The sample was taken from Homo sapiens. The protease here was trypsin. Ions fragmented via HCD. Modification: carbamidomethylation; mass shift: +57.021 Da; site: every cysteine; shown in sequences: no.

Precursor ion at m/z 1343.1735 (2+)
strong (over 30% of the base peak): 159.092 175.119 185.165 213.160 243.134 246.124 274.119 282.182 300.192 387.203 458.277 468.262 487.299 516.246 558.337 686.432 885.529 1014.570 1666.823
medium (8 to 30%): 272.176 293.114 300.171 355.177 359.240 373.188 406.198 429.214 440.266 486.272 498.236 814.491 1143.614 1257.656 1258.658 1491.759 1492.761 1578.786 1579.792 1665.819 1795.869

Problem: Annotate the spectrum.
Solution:
159.09 → immonium W
175.12 → y1
185.17 → a2
213.16 → b2
243.13 → int. LE
246.12 → int. SW-CO
272.18 → int. WL-CO
274.12 → int. SW
282.18 → b3-H2O
293.11 → int. EY
300.17 → int. WL
300.19 → b3
355.18 → int. VSW-H2O
359.24 → y3
373.19 → int. VSW
387.20 → int. SWL
406.20 → int. LEY
429.21 → int. WLE
458.28 → a4
468.26 → b4-H2O
486.27 → b4
487.30 → y4
516.25 → int. SWLE
558.34 → y5
686.43 → y6
814.49 → y7
885.53 → y8
1014.57 → y9
1143.61 → y10
1257.66 → y11
1258.66 → y11 isotope
1491.76 → y13
1492.76 → y13 isotope
1578.79 → y14
1579.79 → y14 isotope
1665.82 → y15
1666.82 → y15 isotope

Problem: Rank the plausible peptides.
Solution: IVSWLEYESSFSNEEAQKAQALR, near certain, 99%

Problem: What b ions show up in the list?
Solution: b2, b3 and b4.

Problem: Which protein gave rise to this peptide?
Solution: Peptidyl-prolyl cis-trans isomerase FKBP4 (FKBP4, Q02790), residues 296 to 318.

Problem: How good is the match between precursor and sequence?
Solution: m/z (calc) = 1343.1614; error = +9.0 ppm.

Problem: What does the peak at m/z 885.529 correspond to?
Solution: Ion: y8. m/z: 885.529. Corresponds to the last 8 residues (AQKAQALR), charge 1+.